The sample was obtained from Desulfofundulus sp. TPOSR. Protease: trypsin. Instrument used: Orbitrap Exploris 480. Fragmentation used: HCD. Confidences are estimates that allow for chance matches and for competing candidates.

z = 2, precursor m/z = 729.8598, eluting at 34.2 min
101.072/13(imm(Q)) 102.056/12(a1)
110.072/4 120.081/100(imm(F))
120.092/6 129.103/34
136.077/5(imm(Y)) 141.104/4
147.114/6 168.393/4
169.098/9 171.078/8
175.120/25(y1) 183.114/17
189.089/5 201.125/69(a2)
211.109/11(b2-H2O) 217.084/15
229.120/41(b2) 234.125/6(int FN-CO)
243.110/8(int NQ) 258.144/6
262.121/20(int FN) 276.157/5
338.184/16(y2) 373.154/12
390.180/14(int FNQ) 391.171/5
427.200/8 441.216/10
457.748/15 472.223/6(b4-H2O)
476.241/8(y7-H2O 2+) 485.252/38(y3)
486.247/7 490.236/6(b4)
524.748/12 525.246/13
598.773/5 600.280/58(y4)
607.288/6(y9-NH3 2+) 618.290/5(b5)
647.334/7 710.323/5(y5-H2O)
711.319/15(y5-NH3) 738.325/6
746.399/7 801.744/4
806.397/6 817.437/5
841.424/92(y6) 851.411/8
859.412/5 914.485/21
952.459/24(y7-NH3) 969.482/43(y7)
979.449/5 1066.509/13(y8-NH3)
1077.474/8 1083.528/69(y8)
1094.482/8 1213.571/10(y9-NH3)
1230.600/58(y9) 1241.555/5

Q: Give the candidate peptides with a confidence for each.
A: EVFNQLQDFYR
Confidence: 99%
Next best: n/a